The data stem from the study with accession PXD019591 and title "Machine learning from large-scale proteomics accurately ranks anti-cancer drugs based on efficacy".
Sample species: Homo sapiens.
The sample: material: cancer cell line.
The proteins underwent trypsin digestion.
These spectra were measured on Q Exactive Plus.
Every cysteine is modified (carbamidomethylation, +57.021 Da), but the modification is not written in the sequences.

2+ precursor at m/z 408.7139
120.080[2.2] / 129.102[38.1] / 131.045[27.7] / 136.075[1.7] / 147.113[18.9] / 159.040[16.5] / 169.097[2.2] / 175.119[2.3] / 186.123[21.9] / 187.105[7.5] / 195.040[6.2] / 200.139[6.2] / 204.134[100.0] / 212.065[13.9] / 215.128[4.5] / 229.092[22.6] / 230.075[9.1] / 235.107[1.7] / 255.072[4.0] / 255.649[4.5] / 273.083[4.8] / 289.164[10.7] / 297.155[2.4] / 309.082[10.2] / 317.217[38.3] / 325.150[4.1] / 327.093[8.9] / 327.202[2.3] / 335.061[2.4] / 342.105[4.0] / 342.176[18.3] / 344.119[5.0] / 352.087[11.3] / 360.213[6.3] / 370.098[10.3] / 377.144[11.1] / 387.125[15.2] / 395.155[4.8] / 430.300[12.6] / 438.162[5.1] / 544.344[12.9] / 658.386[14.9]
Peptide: (carb)-DNNLLGK [0.90]
Modifications: carbamylation on the N-terminus
Explained intensity: 73%
Measured neutral mass: 815.413 Da
Ions assigned: 129.102 [y1-H2O], 131.045 [a1], 147.113 [y1], 159.040 [b1], 186.123 [y2-H2O], 187.105 [y2-NH3], 204.134 [y2], 229.092 [internal NN], 255.072 [b2-H2O], 273.083 [b2], 317.217 [y3], 342.176 [internal NNL], 370.098 [b3-NH3], 387.125 [b3], 430.300 [y4], 544.344 [y5], 658.386 [y6]